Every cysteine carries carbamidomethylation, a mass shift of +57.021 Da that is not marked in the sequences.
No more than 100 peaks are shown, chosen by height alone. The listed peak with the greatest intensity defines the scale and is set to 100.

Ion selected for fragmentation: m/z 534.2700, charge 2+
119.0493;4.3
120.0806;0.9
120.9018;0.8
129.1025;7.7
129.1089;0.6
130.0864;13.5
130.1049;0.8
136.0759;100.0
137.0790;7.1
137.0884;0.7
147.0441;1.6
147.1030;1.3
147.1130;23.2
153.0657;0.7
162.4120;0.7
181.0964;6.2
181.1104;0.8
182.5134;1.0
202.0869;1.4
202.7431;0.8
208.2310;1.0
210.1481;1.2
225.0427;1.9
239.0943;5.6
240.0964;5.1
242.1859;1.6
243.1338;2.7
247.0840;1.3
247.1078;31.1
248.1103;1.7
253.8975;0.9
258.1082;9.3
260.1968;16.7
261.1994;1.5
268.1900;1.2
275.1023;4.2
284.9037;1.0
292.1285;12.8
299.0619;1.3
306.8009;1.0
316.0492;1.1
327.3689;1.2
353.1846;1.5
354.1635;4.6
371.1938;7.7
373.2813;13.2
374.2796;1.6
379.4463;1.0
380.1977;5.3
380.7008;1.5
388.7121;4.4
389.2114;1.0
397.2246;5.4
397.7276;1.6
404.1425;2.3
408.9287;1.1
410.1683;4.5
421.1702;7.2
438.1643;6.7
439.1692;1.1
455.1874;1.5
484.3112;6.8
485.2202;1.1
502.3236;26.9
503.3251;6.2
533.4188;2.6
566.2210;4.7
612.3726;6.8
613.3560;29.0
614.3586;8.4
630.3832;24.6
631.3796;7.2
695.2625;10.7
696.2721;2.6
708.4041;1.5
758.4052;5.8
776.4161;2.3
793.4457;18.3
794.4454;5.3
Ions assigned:
147.1130 y(1)
260.1968 y(2)
373.2813 y(3)
502.3236 y(4)
630.3832 y(5)
793.4457 y(6)
397.2246 y(6)^2+
275.1023 b(2)
438.1643 b(3)
566.2210 b(4)
695.2625 b(5)
129.1025 y(1)-H2O
130.0864 y(1)-NH3
242.1859 y(2)-H2O
484.3112 y(4)-H2O
612.3726 y(5)-H2O
613.3560 y(5)-NH3
776.4161 y(6)-NH3
388.7121 y(6)-NH3^2+
247.1078 a(2)
410.1683 a(3)
240.0964 internal QE-H2O
243.1338 internal EL
258.1082 internal QE
292.1285 internal YQ
353.1846 internal QEL-H2O
371.1938 internal QEL
421.1702 internal YQE
136.0759 imm. Y
130.1049 y(1)-H2O M+1
137.0790 imm. Y M+1
248.1103 a(2) M+1
261.1994 y(2) M+1
389.2114 y(6)-NH3^2+ M+1
397.7276 y(6)^2+ M+1
439.1692 b(3) M+1
503.3251 y(4) M+1
614.3586 y(5)-NH3 M+1
696.2721 b(5) M+1
794.4454 y(6) M+1
Best hit: (-17.03)-QYYQELLK
Confidence in the match: 90%
Lower-ranked matches: none in contention
Mods: cyclisation to pyroglutamate on the N-terminus
Source protein: Dystonin (DST, Q03001)
Taxon: Homo sapiens
Residues whose order the peaks leave open: Q1-Y2

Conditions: Material from Homo sapiens was analysed. The digesting enzyme was trypsin. Acquired with HCD fragmentation.